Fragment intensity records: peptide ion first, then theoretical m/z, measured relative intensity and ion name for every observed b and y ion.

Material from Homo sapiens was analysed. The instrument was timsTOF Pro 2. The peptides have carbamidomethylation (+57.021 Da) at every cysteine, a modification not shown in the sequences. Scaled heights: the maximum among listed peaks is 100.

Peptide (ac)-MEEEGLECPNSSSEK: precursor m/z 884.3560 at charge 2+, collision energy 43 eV
432.1435 / 74 "b3" | 450.2195 / 100 "y4" | 537.2515 / 55 "y5" | 561.1861 / 36 "b4" | 618.2076 / 47 "b5" |
731.2916 / 50 "b6" | 748.3472 / 79 "y7" | 908.3778 / 61 "y8" | 1037.4204 / 81 "y9" | 1207.5260 / 15 "y11"

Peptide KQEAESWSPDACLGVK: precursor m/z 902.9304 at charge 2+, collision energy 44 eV
416.2867 / 93 "y4" | 457.2405 / 48 "b4" | 586.2831 / 79 "b5" | 647.3545 / 81 "y6" | 859.4342 / 77 "y8" |
946.4265 / 95 "b8" | 1132.5455 / 100 "y10" | 1158.5062 / 81 "b10" | 1219.5776 / 92 "y11" | 1229.5433 / 62 "b11"

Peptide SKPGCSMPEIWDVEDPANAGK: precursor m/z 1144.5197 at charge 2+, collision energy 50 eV
557.3042 / 100 "y6" | 748.3116 / 61 "b7" | 900.4421 / 90 "y9" | 1443.6750 / 90 "y13" | 1540.7278 / 29 "y14"

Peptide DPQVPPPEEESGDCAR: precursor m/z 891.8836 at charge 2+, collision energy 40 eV
341.1456 / 95 "b3" | 440.2140 / 100 "b4" | 537.2667 / 53 "b5" | 578.2351 / 46 "y5" | 665.2672 / 71 "y6" |
1246.5005 / 49 "y11" | 1343.5532 / 12 "y12"

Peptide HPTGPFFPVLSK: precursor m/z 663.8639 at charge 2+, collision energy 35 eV
234.1448 / 100 "y2" | 543.3501 / 96 "y5" | 637.3093 / 58 "b6" | 690.4185 / 46 "y6" | 784.3777 / 36 "b7" |
837.4869 / 19 "y7" | 980.4988 / 63 "b9" | 991.5612 / 47 "y9" | 1092.6088 / 30 "y10" | 1093.5829 / 43 "b10"

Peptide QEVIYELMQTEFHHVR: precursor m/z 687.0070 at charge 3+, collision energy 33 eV
258.1085 / 54 "b2" | 274.1874 / 69 "y2" | 348.1904 / 20 "y5(2+)" | 357.1768 / 80 "b3" | 411.2463 / 56 "y3" |
470.2609 / 17 "b4" | 548.3052 / 100 "y4" | 592.7851 / 48 "y9(2+)" | 649.3271 / 67 "y10(2+)" | 695.3736 / 27 "y5" |
713.8484 / 53 "y11(2+)" | 795.3801 / 72 "y12(2+)" | 824.4162 / 65 "y6" | 851.9221 / 62 "y13(2+)" | 875.4509 / 59 "b7" |
925.4639 / 34 "y7" | 1006.4914 / 31 "b8" | 1053.5225 / 71 "y8" | 1134.5499 / 53 "b9" | 1184.5630 / 11 "y9" |
1297.6470 / 34 "y10"

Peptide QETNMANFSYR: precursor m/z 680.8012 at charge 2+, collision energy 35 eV
425.2143 / 76 "y3" | 572.2827 / 86 "y4" | 604.2396 / 39 "b5" | 686.3256 / 97 "y5" | 757.3628 / 100 "y6" |
888.4033 / 82 "y7" | 1002.4462 / 33 "y8" | 1103.4939 / 64 "y9"

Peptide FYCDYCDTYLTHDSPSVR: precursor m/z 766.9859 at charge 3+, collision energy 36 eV
311.1390 / 35 "b2" | 361.2194 / 16 "y3" | 399.1987 / 21 "y7(2+)" | 449.7225 / 37 "y8(2+)" | 458.2722 / 38 "y4" |
471.1697 / 42 "b3" | 506.2645 / 30 "y9(2+)" | 545.3042 / 56 "y5" | 586.1966 / 20 "b4" | 587.7962 / 18 "y10(2+)" |
638.3200 / 28 "y11(2+)" | 660.3311 / 68 "y6" | 695.8335 / 18 "y12(2+)" | 749.2599 / 4 "b5" | 775.8488 / 40 "y13(2+)" |
797.3900 / 27 "y7" | 857.3805 / 34 "y14(2+)" | 898.4377 / 62 "y8" | 909.2906 / 13 "b6" | 914.8940 / 42 "y15(2+)" |
994.9093 / 100 "y16(2+)" | 1011.5218 / 19 "y9" | 1013.3851 / 3 "b16(2+)" | 1062.9193 / 9 "b17(2+)" | 1076.4409 / 14 "y17(2+)" |
1125.3652 / 12 "b8" | 1174.5851 / 6 "y10" | 1275.6328 / 10 "y11" | 1401.5126 / 8 "b10"

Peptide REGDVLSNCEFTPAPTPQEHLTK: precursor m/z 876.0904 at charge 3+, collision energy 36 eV
557.2678 / 54 "b5" | 609.8275 / 100 "y11(2+)" | 654.2879 / 58 "b11(2+)" | 753.3381 / 53 "b13(2+)" | 757.3839 / 52 "b7" |
852.4574 / 60 "y7" | 871.4268 / 59 "b8" | 878.4222 / 74 "y15(2+)" | 1050.5579 / 38 "y9" | 1160.5001 / 59 "b10" |
1218.6477 / 6 "y11" | 1307.5685 / 42 "b11"

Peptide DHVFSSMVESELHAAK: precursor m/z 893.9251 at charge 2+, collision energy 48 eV
253.0931 / 62 "b2" | 289.1870 / 47 "y3" | 352.1616 / 96 "b3" | 426.2459 / 49 "y4" | 499.2299 / 65 "b4" |
539.3300 / 100 "y5" | 673.2940 / 16 "b6" | 755.4046 / 57 "y7" | 884.4472 / 16 "y8" | 903.4029 / 34 "b8" |
983.5156 / 46 "y9" | 1288.6201 / 27 "y12" | 1435.6886 / 25 "y13" | 1534.7570 / 33 "y14"

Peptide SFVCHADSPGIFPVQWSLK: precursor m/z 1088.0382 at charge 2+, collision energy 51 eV
347.2289 / 65 "y3" | 533.3082 / 90 "y4" | 702.3028 / 83 "b6" | 817.3298 / 64 "b7" | 857.4880 / 100 "y7" |
904.3618 / 69 "b8" | 1004.5564 / 47 "y8" | 1058.4360 / 46 "b10" | 1171.5200 / 53 "b11"

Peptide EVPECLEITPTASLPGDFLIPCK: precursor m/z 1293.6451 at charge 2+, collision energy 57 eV
404.1962 / 100 "y3" | 857.3710 / 30 "b7" | 970.4550 / 29 "b8" | 1046.5339 / 17 "y9" | 1071.5027 / 28 "b9" |
1246.6500 / 16 "y11" | 1427.6722 / 8 "b13" | 1515.7876 / 21 "y14"